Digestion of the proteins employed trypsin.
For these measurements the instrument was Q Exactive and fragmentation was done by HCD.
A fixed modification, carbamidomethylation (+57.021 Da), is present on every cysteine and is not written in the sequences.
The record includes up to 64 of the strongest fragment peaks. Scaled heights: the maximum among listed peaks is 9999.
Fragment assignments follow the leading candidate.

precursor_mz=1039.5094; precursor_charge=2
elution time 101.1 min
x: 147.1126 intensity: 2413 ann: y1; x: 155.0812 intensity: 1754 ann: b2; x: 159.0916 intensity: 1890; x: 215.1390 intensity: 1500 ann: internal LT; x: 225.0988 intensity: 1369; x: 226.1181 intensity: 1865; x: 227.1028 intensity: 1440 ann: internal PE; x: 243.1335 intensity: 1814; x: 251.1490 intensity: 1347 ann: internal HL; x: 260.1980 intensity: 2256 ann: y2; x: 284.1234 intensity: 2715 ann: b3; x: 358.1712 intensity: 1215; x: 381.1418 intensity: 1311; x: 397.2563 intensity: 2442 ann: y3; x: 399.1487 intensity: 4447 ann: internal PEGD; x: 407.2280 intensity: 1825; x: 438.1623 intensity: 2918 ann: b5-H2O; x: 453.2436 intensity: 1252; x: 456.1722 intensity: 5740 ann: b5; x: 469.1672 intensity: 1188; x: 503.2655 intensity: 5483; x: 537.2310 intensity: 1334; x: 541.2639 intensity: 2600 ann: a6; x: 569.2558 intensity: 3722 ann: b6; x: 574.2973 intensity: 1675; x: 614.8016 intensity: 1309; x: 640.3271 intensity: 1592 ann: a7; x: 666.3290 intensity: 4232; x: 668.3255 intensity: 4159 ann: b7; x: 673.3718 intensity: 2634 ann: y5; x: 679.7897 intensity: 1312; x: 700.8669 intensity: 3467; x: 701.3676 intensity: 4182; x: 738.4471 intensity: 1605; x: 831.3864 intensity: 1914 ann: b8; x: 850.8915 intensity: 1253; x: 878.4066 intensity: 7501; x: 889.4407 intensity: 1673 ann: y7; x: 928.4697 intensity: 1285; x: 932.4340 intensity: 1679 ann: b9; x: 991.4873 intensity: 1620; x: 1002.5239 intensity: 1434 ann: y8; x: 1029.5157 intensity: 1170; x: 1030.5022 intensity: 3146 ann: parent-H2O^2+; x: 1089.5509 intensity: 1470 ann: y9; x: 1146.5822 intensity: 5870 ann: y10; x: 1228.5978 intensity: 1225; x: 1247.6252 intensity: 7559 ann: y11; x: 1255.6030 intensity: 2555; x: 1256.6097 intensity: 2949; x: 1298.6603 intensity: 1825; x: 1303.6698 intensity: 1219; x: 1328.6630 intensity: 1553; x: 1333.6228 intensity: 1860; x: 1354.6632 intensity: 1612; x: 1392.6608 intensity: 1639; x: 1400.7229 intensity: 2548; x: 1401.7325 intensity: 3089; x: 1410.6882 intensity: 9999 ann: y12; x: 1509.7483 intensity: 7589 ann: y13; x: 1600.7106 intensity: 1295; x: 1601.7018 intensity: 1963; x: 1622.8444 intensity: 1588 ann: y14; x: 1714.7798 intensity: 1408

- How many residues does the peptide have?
  Number of residues: 19.

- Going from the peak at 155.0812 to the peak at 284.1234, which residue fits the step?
  The step is 129.0422; glutamate (E) has residue mass 129.0426 and matches it.

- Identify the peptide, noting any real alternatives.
  GPEGDIVYTGSLTDFEHLK [almost certain, 99%]

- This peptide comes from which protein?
  Thioredoxin domain-containing protein (NEMVEDRAFT_v1g237233, A7SG87), residues 210 to 228.

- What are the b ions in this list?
  b2, b3, b5, b6, b7, b8 and b9.